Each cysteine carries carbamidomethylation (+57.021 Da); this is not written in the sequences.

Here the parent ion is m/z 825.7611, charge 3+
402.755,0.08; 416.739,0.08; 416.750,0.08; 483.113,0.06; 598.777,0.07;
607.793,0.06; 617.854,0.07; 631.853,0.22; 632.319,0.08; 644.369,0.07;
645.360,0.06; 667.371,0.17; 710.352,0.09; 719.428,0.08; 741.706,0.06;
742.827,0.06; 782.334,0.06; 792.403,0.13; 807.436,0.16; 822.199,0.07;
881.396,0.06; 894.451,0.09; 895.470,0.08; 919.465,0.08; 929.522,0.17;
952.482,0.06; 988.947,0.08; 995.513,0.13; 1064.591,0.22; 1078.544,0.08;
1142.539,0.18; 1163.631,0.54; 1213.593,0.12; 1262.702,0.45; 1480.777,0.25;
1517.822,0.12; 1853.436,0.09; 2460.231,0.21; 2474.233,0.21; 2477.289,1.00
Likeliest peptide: RLPHLTNPYAVAM(+15.99)TSYALANAGK
Confidence: fairly high
Molecular formula: C110H175N31O32S | Theoretical neutral mass: 2474.2740 Da | Precursor mass error: -5.1 ppm | Share of listed intensity explained: 48% | Cleavages seen: 9 of 22 | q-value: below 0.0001 | Measured neutral mass: 2474.261 Da
Fragment matches:
| m/z | ion |
|---|---|
| 1163.631 | b10 |
| 1262.702 | b11 |
| 1480.777 | b13 |
| 631.853 | b11²⁺ |
| 1142.539 | y11 |
| 667.371 | b12²⁺ |
| 929.522 | b8 |
| 807.436 | y8 |
| 995.513 | y10 |
| 1213.593 | y12 |
| 1517.822 | b14-CH4SO |
| 894.451 | y9 |
| 1078.544 | y11-CH4SO |
| 416.739 | b7²⁺ |
| 644.369 | y7 |
| 598.777 | y12-NH3²⁺ |

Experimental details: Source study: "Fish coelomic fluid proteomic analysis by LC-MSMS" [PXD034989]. Enzyme used for proteolysis: trypsin. The measurements were made on timsTOF Pro.